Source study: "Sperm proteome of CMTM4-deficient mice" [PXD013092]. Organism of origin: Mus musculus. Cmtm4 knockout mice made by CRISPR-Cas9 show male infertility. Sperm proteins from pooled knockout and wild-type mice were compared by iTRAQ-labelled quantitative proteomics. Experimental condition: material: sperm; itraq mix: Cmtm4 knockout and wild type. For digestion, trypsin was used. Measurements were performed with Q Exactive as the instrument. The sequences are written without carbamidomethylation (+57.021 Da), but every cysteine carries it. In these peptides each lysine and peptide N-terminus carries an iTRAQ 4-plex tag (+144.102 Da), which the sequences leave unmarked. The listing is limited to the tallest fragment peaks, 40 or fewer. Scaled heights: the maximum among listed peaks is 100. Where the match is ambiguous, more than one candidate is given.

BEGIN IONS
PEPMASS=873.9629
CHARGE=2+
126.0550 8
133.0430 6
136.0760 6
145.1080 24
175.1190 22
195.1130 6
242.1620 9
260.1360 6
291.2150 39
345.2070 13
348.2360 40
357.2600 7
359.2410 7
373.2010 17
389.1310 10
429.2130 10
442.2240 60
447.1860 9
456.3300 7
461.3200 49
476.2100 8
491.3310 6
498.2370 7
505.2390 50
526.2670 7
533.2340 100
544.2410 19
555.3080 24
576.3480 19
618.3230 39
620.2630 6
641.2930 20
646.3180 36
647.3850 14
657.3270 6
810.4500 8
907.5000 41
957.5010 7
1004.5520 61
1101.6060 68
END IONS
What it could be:
1. PMCIPPPYADLGK | confident, 99%
Formula: C74[13C]6H127N17[15N]2O20S2; Calculated monoisotopic mass: 1745.9088 Da; Precursor neutral mass: 1745.911 Da; Residues whose order the peaks leave open: none
What each peak is: {"133.0430": "imm. C(cam)", "136.0760": "imm. Y", "145.1080": "whole tag", "195.1130": "int. PP", "242.1620": "b1", "291.2150": "y1", "345.2070": "a2", "348.2360": "y2", "373.2010": "b2", "429.2130": "int. PPYA", "447.1860": "int. PYAD", "461.3200": "y3", "505.2390": "a3", "526.2670": "int. PPPYA", "533.2340": "b3", "544.2410": "int. PPYAD", "576.3480": "y4", "618.3230": "a4", "641.2930": "int. PPPYAD", "646.3180": "b4", "647.3850": "y5", "657.3270": "int. PPYADL", "810.4500": "y6", "907.5000": "y7", "1004.5520": "y8", "1101.6060": "y9"}